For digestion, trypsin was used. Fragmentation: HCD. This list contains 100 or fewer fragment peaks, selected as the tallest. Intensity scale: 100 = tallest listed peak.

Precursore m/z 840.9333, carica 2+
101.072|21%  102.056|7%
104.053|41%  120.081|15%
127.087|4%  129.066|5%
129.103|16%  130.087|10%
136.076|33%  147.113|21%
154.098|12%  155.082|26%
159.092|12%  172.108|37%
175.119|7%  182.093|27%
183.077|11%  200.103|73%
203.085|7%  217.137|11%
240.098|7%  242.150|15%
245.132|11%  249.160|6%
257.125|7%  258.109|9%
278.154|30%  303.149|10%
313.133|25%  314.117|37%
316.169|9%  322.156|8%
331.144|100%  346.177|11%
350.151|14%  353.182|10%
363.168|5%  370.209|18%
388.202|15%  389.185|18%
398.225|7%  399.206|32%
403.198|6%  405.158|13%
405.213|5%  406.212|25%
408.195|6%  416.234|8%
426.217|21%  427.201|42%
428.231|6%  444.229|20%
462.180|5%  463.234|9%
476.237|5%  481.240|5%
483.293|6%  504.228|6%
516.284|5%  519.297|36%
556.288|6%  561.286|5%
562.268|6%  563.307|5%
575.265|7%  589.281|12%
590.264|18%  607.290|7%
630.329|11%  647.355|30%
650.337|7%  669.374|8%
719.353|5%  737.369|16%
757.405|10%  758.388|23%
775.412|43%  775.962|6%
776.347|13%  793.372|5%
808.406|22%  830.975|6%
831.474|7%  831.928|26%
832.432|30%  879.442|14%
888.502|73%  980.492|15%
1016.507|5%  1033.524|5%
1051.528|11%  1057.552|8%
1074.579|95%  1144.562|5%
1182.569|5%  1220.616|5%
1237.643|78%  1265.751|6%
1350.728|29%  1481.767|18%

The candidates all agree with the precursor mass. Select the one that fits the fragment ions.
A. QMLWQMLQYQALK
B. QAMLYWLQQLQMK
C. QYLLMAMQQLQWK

Chosen: B (QAMLYWLQQLQMK). Tally of matched b and y ions: 1 for A, 16 for B and 4 for C.

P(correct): 0.99
Marked peaks: a(1) = 101.072; M immonium = 104.053; y(1)-H2O = 129.103; y(1)-NH3 = 130.087; Y immonium = 136.076; y(1) = 147.113; W immonium = 159.092; a(2) = 172.108; b(2)-H2O = 182.093; b(2)-NH3 = 183.077; b(2) = 200.103; internal AM = 203.085; internal ML-CO = 217.137; internal LQ = 242.150; internal ML = 245.132; internal QQ = 257.125; y(2) = 278.154; a(3) = 303.149; b(3)-H2O = 313.133; b(3)-NH3 = 314.117; internal AML = 316.169; internal YW-CO = 322.156; b(3) = 331.144; internal YW = 350.151; internal LQQ = 370.209; y(3)-H2O = 388.202; y(3)-NH3 = 389.185; y(3) = 406.212; internal MLY = 408.195; a(4) = 416.234; b(4)-H2O = 426.217; b(4)-NH3 = 427.201; internal WLQ = 428.231; b(4) = 444.229; internal LYW = 463.234; internal LQQL = 483.293; y(4) = 519.297; internal WLQQ = 556.288; b(5)-H2O = 589.281; b(5)-NH3 = 590.264; b(5) = 607.290; y(5)-NH3 = 630.329; y(5) = 647.355; y(6)-NH3 = 758.388; y(6) = 775.412; b(6)-NH3 = 776.347; b(6) = 793.372; p-H2O 2+ = 831.928; p-H2O 2+ 13C = 832.432; y(7) = 888.502; b(8)-H2O = 1016.507; y(8)-NH3 = 1057.552; y(8) = 1074.579; b(9)-H2O = 1144.562; y(9)-NH3 = 1220.616; y(9) = 1237.643; y(10) = 1350.728; y(11) = 1481.767